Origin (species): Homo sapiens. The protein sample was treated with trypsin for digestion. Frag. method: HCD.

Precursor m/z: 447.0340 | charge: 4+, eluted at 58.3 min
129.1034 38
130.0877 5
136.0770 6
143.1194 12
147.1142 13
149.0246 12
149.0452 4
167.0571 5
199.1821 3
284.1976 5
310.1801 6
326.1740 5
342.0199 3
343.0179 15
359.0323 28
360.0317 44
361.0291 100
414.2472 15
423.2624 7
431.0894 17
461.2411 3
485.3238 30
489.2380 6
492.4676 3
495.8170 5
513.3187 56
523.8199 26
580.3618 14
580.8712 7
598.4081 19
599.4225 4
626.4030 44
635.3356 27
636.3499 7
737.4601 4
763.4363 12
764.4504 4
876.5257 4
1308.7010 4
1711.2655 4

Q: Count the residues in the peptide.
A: 16 amino acid residues.

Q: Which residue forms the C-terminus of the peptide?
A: K = lysine.

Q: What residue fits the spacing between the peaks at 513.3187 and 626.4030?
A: The spacing comes out at 113.0843. That corresponds to leucine or isoleucine (L/I), residue mass 113.0841.

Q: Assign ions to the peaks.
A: {"147.1142": "y1 +K", "310.1801": "y2 +Y", "423.2624": "y3 +L", "763.4363": "y6 +KPD", "876.5257": "y7 +L", "523.8199": "y9++ +GL", "580.3618": "y10++ +L", "414.2472": "b4", "513.3187": "b5 +V", "626.4030": "b6 +I", "129.1034": "y1-H2O", "130.0877": "y1-NH3", "485.3238": "a5", "598.4081": "a6", "284.1976": "int(ILG)", "326.1740": "int(PDL)", "489.2380": "int(PDLY)", "136.0770": "imm Y"}

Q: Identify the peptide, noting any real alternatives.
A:
1. GRLSVILGLLKPDLYK - 0.99

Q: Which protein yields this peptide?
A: TELO2-interacting protein 2 (TTI2, Q6NXR4), residues 201 to 216.

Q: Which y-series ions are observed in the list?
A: y1, y2, y3, y6, y7, y9 and y10.